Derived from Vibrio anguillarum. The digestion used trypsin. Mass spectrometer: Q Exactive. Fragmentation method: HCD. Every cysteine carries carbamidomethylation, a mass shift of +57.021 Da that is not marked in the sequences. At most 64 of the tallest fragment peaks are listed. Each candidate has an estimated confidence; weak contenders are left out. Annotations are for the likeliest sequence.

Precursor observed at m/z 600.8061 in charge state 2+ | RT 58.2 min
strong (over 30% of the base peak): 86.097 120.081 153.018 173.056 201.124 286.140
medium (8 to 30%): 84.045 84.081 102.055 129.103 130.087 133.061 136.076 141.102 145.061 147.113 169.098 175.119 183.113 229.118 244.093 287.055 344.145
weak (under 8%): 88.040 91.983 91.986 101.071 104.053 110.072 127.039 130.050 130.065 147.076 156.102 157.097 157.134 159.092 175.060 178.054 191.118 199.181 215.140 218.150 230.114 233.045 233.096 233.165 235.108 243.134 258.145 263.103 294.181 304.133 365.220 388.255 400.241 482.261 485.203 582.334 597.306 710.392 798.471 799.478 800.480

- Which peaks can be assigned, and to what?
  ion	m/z
imm K-NH3	84.081
imm L/I	86.097
a1	88.040
imm M	104.053
imm F	120.081
y1-H2O	129.103
y1-NH3	130.087
y1	147.113
a2	201.124
b2	229.118
y2	294.181
TMA internal	304.133
b3	344.145
y3	365.220
y5	597.306
y6	710.392

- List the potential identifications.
  #1 DLDFLTMAFK [99%]

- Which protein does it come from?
  Insecticidal toxin complex protein TcbA (JM15, Q83XJ1), residues 205 to 214 (shared; other genes: 1).

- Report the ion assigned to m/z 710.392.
  That peak, m/z 710.392, is y6: the last 6 residues (LTMAFK), charge 1+.

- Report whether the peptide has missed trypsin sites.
  No, none.

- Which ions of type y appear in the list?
  y1, y2, y3, y5 and y6.